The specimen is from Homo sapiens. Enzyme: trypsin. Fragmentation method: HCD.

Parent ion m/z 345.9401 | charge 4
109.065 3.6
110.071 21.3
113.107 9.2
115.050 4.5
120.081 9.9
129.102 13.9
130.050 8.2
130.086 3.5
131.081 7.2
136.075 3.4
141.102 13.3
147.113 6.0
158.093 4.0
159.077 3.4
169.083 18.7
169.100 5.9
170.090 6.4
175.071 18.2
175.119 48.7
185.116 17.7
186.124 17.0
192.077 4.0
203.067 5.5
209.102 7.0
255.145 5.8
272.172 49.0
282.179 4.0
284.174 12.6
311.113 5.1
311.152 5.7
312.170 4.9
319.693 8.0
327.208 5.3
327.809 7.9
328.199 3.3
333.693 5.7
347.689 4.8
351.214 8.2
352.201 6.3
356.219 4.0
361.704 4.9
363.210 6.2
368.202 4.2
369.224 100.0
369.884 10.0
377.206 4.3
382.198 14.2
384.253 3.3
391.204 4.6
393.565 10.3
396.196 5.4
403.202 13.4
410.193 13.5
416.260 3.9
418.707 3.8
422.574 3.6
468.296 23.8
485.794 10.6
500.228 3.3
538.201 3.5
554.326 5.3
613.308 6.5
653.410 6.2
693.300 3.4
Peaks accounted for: 110.071 imm(H), 120.081 imm(F), 131.081 SA-CO internal, 158.093 y1-NH3, 159.077 SA internal, 175.071 a2, 175.119 y1, 185.116 y3²⁺, 203.067 b2, 209.102 AH internal, 255.145 y2-NH3, 272.172 y2, 327.208 y5²⁺, 351.214 y3-H2O, 352.201 y3-NH3, 369.224 y3, 369.884 y9³⁺, 393.565 y10³⁺, 422.574 y11³⁺, 468.296 y4, 485.794 y8²⁺, 554.326 y9²⁺, 653.410 y5
Peptide call: DSAHGFLK(+57.02)VPPR [0.90]
Mods: carbamidomethylation on K8
Precursor error: +0.2 ppm
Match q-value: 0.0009
Protein match: Serotransferrin (TF, P02787)